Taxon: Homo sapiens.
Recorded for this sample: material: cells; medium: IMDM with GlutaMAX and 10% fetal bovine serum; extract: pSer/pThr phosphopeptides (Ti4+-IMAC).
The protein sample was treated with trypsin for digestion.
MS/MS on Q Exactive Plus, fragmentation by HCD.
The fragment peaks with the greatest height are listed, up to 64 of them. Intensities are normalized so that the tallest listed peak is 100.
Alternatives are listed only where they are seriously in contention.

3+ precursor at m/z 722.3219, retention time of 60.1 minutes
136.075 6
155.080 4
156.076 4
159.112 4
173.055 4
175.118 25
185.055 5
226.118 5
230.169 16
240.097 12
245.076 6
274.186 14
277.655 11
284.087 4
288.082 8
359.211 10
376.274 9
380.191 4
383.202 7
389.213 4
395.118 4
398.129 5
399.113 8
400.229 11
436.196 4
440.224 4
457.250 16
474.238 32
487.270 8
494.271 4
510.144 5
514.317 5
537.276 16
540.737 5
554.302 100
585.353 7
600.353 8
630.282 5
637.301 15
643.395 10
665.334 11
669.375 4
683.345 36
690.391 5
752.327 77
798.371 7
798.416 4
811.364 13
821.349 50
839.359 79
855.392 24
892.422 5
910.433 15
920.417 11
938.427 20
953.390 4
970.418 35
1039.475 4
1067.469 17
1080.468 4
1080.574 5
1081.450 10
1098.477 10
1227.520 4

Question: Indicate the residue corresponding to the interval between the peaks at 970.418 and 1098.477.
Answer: Delta = 128.059; match: glutamine (Q) (residue mass 128.059).

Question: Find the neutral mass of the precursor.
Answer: Neutral mass: 2163.944 Da; formula: (m/z − 1.00728) × 3.

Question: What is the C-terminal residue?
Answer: Arginine (R)

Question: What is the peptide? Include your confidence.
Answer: [TMT6plex]-EDYDSVEQDGDEPGPQR, 99%

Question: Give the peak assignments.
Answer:
* 175.118 = y1
* 400.229 = y3
* 457.250 = y4
* 554.302 = y5
* 277.655 = y5²⁺
* 683.345 = y6
* 798.371 = y7
* 855.392 = y8
* 970.418 = y9
* 1098.477 = y10
* 1227.520 = y11
* 359.211 = b1
* 474.238 = b2
* 637.301 = b3
* 752.327 = b4
* 839.359 = b5
* 938.427 = b6
* 1067.469 = b7
* 383.202 = y3-NH3
* 440.224 = y4-NH3
* 537.276 = y5-NH3
* 665.334 = y6-H2O
* 953.390 = y9-NH3
* 1080.468 = y10-H2O
* 1081.450 = y10-NH3
* 540.737 = y10-H2O²⁺
* 821.349 = b5-H2O
* 920.417 = b6-H2O
* 811.364 = a5
* 910.433 = a6
* 1039.475 = a7
* 155.080 = int. PG
* 173.055 = int. DG
* 226.118 = int. PQ
* 245.076 = int. DE
* 288.082 = int. DGD
* 380.191 = int. PGPQ
* 136.075 = immonium Y
* 230.169 = tag ion

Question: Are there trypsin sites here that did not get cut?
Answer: No, none.

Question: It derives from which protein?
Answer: RNA-binding protein 8A (RBM8A, Q9Y5S9), residues 52 to 68.